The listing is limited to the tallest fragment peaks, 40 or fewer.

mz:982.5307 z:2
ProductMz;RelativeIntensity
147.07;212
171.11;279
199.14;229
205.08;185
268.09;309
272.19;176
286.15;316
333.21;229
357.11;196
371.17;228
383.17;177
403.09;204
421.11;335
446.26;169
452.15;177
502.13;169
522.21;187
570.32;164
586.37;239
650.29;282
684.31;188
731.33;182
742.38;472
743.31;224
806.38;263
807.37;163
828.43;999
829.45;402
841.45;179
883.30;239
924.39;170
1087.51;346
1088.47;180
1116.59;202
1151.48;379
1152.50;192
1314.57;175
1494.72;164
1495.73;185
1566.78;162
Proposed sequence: VVSIASYQC(+57.02)KPGEVISVK (prob. 99%)
Modified residues: carbamidomethylation on C9; Formula: C87H146N22O27S; Precursor error: +1.0 ppm; Explained intensity: 46%; Cleavages seen: 9 of 17; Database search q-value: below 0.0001; Protein match: Small ribosomal subunit protein uS4 (rpsD, Q119M5); Protein's organism: Trichodesmium erythraeum; Precursor neutral mass: 1963.047 Da; Order not fixed by the main ion series: I4-A5, S6-Q8, C9-K10, G12-V14, S16-V17
Assigned peaks: 147.07 is y1, 333.21 is y3, 446.26 is y4, 731.33 is y7, 828.43 is y8, 1116.59 is y10, 1494.72 is y13, 883.30 is y16^2+, 199.14 is b2, 286.15 is b3, 268.09 is b3-H2O, 452.15 is b5-H2O, 171.11 is a2, 371.17 is a4, 829.45 is y8 isotope, 1495.73 is y13 isotope

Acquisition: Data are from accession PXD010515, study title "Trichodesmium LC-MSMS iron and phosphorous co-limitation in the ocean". Organism(s): Trichodesmium erythraeum IMS101. Experimental condition: strain: IMS101. Proteins were proteolysed with trypsin. Instrument used: Orbitrap Fusion. Fragment masses are of low resolution, good to about 0.5 m/z.